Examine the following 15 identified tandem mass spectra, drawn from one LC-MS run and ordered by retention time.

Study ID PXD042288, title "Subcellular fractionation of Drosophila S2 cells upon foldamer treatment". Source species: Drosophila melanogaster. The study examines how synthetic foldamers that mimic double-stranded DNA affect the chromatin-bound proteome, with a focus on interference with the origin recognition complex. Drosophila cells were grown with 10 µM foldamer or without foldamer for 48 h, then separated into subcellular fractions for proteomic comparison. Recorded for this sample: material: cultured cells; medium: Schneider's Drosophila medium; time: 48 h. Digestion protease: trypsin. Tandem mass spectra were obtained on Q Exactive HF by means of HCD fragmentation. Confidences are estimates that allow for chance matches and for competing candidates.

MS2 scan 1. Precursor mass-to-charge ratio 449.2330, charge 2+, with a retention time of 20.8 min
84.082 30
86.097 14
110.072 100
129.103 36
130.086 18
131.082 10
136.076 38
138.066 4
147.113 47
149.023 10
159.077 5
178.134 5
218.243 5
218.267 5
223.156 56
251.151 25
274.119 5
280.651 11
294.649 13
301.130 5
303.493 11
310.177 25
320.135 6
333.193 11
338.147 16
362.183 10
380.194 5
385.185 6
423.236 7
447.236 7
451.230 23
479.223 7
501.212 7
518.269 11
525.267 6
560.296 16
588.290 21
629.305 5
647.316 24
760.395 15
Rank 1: HIEAHYK
Chance of being right: 0.99
Mods: none; Elemental formula: C41H60N12O11; Explained intensity: 85%; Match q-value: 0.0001; Protein: Phosphomannomutase (Pmm2, Q9VTZ6)
Ions assigned: 147.113 = y1, 310.177 = y2, 447.236 = y3, 518.269 = y4, 647.316 = y5, 760.395 = y6, 251.151 = b2, 380.194 = b3, 451.230 = b4, 588.290 = b5, 294.649 = b5(2+), 129.103 = y1-H2O, 130.086 = y1-NH3, 629.305 = y5-H2O, 362.183 = b3-H2O, 223.156 = a2, 423.236 = a4, 560.296 = a5, 301.130 = int. HY, 320.135 = int. EAH-H2O, 338.147 = int. EAH, 501.212 = int. EAHY, 84.082 = immonium K-NH3, 86.097 = immonium L/I, 110.072 = immonium H, 136.076 = immonium Y

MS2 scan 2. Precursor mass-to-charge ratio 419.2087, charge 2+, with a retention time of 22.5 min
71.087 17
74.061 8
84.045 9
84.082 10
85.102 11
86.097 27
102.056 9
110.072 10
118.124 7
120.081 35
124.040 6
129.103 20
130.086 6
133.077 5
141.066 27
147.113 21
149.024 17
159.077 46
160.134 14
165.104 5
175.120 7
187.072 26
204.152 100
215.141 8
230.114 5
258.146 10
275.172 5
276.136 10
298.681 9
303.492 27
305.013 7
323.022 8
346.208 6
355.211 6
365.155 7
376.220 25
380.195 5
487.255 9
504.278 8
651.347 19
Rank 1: GEFQTQK
Chance of being right: 0.99
Mods: none; Elemental formula: C36H56N10O13; Explained intensity: 43%; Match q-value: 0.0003; Protein: Karyopherin alpha 3 (Kap-alpha3, O76522)
Ions assigned: 147.113 = y1, 275.172 = y2, 376.220 = y3, 504.278 = y4, 651.347 = y5, 187.072 = b2, 129.103 = y1-H2O, 130.086 = y1-NH3, 258.146 = y2-NH3, 487.255 = y4-NH3, 159.077 = a2, 74.061 = immonium T, 84.045 = immonium E-H2O, 84.082 = immonium K-NH3, 102.056 = immonium E, 120.081 = immonium F

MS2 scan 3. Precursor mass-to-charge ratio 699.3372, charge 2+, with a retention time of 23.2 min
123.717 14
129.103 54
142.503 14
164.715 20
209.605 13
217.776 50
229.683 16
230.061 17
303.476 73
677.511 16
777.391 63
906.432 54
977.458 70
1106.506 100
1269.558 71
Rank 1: KYEAEGSSVNSAR
Chance of being right: 0.90
Mods: none; Elemental formula: C57H92N18O23; Explained intensity: 55%; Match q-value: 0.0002; Protein: Blanks (blanks, Q9VRL8)
Ions assigned: 777.391 = y8, 906.432 = y9, 977.458 = y10, 1106.506 = y11, 1269.558 = y12

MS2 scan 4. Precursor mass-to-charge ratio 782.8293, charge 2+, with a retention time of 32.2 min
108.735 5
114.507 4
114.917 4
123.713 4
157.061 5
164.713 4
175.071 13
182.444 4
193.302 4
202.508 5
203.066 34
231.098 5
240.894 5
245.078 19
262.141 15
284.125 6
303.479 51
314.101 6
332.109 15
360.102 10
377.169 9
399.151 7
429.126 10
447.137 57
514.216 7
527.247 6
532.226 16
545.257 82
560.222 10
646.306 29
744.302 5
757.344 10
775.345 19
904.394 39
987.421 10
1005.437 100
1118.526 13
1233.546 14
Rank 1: SDEDITEETPADDK
Chance of being right: 0.99
Mods: none; Elemental formula: C62H97N15O32; Explained intensity: 84%; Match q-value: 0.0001; Protein: 26S proteasome non-ATPase regulatory subunit 1 (Rpn2, Q9V3P6)
Ions assigned: 262.141 = y2, 377.169 = y3, 545.257 = y5, 646.306 = y6, 775.345 = y7, 904.394 = y8, 1005.437 = y9, 1118.526 = y10, 1233.546 = y11, 203.066 = b2, 332.109 = b3, 447.137 = b4, 560.222 = b5, 527.247 = y5-H2O, 757.344 = y7-H2O, 987.421 = y9-H2O, 314.101 = b3-H2O, 429.126 = b4-H2O, 175.071 = a2, 532.226 = a5, 231.098 = int. TE, 245.078 = int. DE, 284.125 = int. PAD, 360.102 = int. DED, 399.151 = int. PADD

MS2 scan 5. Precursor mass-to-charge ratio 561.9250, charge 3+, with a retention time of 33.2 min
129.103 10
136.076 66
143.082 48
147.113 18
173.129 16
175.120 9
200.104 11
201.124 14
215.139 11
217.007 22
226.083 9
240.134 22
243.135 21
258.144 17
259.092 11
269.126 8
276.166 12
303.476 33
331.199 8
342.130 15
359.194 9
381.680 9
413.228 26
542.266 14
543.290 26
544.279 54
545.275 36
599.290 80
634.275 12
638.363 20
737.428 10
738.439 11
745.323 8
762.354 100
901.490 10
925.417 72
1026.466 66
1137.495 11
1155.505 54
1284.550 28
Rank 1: AAGSLEETYYGEHTR
Chance of being right: 0.99
Mods: none; Elemental formula: C72H106N20O27; Explained intensity: 72%; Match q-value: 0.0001; Protein: LD10016p (Dmel\CG2004, Q9W3C3)
Ions assigned: 175.120 = y1, 276.166 = y2, 413.228 = y3, 542.266 = y4, 599.290 = y5, 762.354 = y6, 381.680 = y6(2+), 925.417 = y7, 1026.466 = y8, 1155.505 = y9, 1284.550 = y10, 143.082 = b2, 200.104 = b3, 745.323 = y6-NH3, 1137.495 = y9-H2O, 634.275 = y10-NH3(2+), 269.126 = b4-H2O, 173.129 = int. SL-CO, 201.124 = int. SL, 215.139 = int. LE-CO, 240.134 = int. GSL-H2O, 243.135 = int. LE, 258.144 = int. GSL, 259.092 = int. EE, 136.076 = immonium Y

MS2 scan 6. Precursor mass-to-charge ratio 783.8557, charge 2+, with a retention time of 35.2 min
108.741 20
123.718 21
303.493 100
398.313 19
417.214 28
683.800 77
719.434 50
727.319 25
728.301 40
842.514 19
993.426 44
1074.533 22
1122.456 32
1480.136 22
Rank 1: ISPFEHQTYC[+58.0055]QR
Chance of being right: 0.90
Ions assigned: 728.301 = y5, 993.426 = y7, 1122.456 = y8, 683.800 = y10(2+), 727.319 = y11(2+)

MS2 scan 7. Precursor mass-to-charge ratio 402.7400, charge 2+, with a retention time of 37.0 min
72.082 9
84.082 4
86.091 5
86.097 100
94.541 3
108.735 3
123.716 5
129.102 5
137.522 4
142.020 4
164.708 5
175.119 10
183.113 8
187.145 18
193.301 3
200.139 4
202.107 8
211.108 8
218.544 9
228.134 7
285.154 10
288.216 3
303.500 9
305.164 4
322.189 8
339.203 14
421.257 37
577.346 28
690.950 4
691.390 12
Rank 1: LNGVVFR
Chance of being right: 0.99
Mods: none; Elemental formula: C37H61N11O9; Explained intensity: 67%; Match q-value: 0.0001
Ions assigned: 175.119 = y1, 322.189 = y2, 421.257 = y3, 577.346 = y5, 691.390 = y6, 228.134 = b2, 285.154 = b3, 305.164 = y2-NH3, 211.108 = b2-NH3, 200.139 = a2, 72.082 = immonium V, 86.097 = immonium L/I

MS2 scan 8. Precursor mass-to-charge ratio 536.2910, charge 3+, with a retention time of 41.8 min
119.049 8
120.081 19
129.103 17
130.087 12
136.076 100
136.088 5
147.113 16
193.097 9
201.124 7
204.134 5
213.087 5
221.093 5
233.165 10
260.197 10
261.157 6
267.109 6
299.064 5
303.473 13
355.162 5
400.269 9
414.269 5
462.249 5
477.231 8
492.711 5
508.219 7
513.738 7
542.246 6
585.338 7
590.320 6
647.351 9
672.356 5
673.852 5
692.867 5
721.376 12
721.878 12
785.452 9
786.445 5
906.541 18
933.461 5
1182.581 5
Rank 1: IFPGHGNVIEEPIGK
Chance of being right: 0.90
Mods: none; Elemental formula: C74H115N19O21; Explained intensity: 29%; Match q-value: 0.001; Protein: Beta-lactamase-like protein 2 homolog (CG12375, Q9VLS9)
Ions assigned: 147.113 = y1, 204.134 = y2, 414.269 = y4, 672.356 = y6, 785.452 = y7, 673.852 = y13(2+), 261.157 = b2, 129.103 = y1-H2O, 130.087 = y1-NH3, 721.878 = b14-H2O(2+), 233.165 = a2, 120.081 = immonium F

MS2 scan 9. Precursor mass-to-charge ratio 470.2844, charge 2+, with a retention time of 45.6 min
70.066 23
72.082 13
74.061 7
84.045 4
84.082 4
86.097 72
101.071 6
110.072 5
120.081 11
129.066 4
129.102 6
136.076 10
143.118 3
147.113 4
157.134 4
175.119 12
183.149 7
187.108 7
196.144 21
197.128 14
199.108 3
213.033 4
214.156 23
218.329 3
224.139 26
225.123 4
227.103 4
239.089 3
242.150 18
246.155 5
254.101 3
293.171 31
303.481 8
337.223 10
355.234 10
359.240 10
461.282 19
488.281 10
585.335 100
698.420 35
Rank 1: QLLPELAR
Chance of being right: 0.99
Mods: none; Elemental formula: C42H74N12O12; Explained intensity: 75%; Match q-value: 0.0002; Protein: DNA damage-binding protein 1 (pic, Q9XYZ5)
Ions assigned: 175.119 = y1, 246.155 = y2, 359.240 = y3, 488.281 = y4, 585.335 = y5, 293.171 = y5(2+), 698.420 = y6, 242.150 = b2, 355.234 = b3, 224.139 = b2-H2O, 225.123 = b2-NH3, 337.223 = b3-H2O, 101.071 = a1, 214.156 = a2, 461.282 = prec-H2O(2+), 199.108 = int. PE-CO, 227.103 = int. PE, 70.066 = immonium P, 84.045 = immonium E-H2O, 86.097 = immonium L/I

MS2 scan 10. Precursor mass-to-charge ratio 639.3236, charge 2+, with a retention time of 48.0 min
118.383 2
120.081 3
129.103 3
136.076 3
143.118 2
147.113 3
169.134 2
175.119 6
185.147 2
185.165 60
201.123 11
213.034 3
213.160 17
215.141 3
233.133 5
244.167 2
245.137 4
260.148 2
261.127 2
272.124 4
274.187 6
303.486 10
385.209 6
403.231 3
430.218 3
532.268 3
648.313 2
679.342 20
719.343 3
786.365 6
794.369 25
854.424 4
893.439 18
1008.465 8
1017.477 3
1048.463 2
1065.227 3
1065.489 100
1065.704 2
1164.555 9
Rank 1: LVGDVDFEEVR
Chance of being right: 0.99
Mods: none; Elemental formula: C56H88N14O20; Explained intensity: 77%; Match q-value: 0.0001; Protein: Bifunctional methylenetetrahydrofolate dehydrogenase/cyclohydrolase, mitochondrial (Nmdmc, Q04448)
Ions assigned: 175.119 = y1, 274.187 = y2, 403.231 = y3, 532.268 = y4, 679.342 = y5, 794.369 = y6, 893.439 = y7, 1008.465 = y8, 1065.489 = y9, 1164.555 = y10, 213.160 = b2, 385.209 = b4, 1048.463 = y9-NH3, 185.165 = a2, 272.124 = int. VGD, 120.081 = immonium F

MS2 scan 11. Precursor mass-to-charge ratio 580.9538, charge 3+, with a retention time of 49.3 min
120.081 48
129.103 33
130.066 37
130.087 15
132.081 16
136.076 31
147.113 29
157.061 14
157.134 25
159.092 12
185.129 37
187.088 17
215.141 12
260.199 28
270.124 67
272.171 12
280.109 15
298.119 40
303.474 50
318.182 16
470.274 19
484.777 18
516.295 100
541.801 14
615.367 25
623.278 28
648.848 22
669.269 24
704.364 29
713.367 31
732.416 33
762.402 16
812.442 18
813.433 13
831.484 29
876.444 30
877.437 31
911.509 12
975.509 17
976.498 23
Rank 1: EWEDVNHVTLEELK
Chance of being right: 0.99
Mods: none; Elemental formula: C77H117N19O27; Explained intensity: 31%; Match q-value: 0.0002; Protein: Protein peanut (pnut, P40797)
Ions assigned: 147.113 = y1, 260.199 = y2, 732.416 = y6, 831.484 = y7, 484.777 = y8(2+), 541.801 = y9(2+), 648.848 = y11(2+), 713.367 = y12(2+), 129.103 = y1-H2O, 130.087 = y1-NH3, 704.364 = y12-H2O(2+), 298.119 = b2-H2O, 159.092 = immonium W

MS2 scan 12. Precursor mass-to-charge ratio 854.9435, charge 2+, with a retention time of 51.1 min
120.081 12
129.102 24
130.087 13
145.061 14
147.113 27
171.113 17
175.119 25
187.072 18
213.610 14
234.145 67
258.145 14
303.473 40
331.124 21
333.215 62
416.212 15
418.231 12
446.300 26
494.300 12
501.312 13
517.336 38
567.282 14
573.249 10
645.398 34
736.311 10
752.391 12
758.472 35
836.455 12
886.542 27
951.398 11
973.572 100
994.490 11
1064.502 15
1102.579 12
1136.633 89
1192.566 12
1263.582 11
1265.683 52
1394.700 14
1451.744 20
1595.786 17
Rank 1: IGSGEEYSQLQAIVSK
Chance of being right: 0.99
Mods: none; Elemental formula: C74H121N19O27; Explained intensity: 80%; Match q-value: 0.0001
Ions assigned: 147.113 = y1, 234.145 = y2, 333.215 = y3, 446.300 = y4, 517.336 = y5, 645.398 = y6, 758.472 = y7, 886.542 = y8, 973.572 = y9, 1136.633 = y10, 1265.683 = y11, 1394.700 = y12, 1451.744 = y13, 1595.786 = y15, 171.113 = b2, 258.145 = b3, 573.249 = b6, 736.311 = b7, 951.398 = b9, 1064.502 = b10, 1192.566 = b11, 1263.582 = b12, 129.102 = y1-H2O, 130.087 = y1-NH3, 145.061 = int. GS, 187.072 = int. GE, 331.124 = int. GSGE

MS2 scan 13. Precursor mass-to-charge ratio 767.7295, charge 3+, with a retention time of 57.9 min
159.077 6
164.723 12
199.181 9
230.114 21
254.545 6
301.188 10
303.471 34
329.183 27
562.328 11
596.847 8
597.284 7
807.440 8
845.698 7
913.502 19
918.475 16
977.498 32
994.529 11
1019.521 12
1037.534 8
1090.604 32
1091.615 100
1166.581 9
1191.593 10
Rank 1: ELLHSVQETFAQNLETINSK
Chance of being right: 0.90
Mods: none; Elemental formula: C100H161N27O35; Explained intensity: 29%; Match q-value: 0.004; Protein: Dynactin subunit 2 (DCTN2-p50, Q7K2D2)
Ions assigned: 562.328 = y5, 918.475 = y8, 807.440 = b7, 1037.534 = b9, 977.498 = b17(2+), 1019.521 = b9-H2O, 1166.581 = b10-H2O, 329.183 = int. TIN

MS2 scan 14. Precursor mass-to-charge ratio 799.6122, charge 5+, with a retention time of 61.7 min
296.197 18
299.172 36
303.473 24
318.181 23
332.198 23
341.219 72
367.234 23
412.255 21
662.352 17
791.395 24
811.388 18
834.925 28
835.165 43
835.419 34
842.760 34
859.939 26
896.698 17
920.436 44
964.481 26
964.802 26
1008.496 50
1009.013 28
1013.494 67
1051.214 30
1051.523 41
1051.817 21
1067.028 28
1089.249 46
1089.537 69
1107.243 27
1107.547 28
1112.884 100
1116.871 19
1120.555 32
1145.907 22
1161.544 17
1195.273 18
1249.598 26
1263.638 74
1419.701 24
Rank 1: LNLAFVANLFNNHPGLDKPEQIEGLESIEETREEK
Chance of being right: 0.90
Mods: none; Elemental formula: C176H277N47O59; Explained intensity: 53%; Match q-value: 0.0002
Ions assigned: 662.352 = y5, 791.395 = y6, 920.436 = y7, 1120.555 = y9, 1249.598 = y10, 1419.701 = y12, 1008.496 = y17(2+), 1263.638 = y22(2+), 842.760 = y22(3+), 964.481 = y25(3+), 1013.494 = y26(3+), 1112.884 = y29(3+), 1145.907 = y30(3+), 341.219 = b3, 412.255 = b4, 299.172 = int. NLA, 318.181 = int. AFV, 332.198 = int. LAF

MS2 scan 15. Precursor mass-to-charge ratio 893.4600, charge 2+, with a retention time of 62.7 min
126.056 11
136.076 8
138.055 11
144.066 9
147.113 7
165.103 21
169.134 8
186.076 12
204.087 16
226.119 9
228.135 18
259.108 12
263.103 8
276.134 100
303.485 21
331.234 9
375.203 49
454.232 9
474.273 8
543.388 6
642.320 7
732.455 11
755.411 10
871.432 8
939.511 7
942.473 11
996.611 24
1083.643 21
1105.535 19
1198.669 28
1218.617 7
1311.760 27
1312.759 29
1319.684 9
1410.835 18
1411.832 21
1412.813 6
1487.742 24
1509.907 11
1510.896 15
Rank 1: VGAAPATLYAVYSEFAR
Chance of being right: 0.90
Mods: none; Elemental formula: C83H124N20O24; Explained intensity: 11%; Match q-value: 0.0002; Protein: Not1, isoform H (Not1, A0A0B4LEZ3)
Ions assigned: 871.432 = y7, 942.473 = y8, 1105.535 = y9, 1218.617 = y10, 228.135 = b3, 136.076 = immonium Y